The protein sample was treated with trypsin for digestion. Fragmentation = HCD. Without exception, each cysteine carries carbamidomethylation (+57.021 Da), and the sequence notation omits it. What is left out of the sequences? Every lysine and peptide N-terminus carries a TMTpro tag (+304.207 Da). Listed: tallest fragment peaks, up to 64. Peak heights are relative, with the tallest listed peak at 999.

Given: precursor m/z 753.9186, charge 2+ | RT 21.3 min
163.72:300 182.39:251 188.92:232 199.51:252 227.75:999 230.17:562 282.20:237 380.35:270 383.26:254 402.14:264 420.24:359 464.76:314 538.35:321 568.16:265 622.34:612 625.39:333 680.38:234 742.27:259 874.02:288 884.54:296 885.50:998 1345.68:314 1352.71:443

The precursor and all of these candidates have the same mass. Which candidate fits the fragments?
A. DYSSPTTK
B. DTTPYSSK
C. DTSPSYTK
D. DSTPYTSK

B, sequence DTTPYSSK. A count of matched b and y ions gives 1 for A, 5 for B, 1 for C and 2 for D.

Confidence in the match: 95%
Ions assigned: y5 885.50 | b3 622.34 | b1 420.24 | y3 625.39 | y2 538.35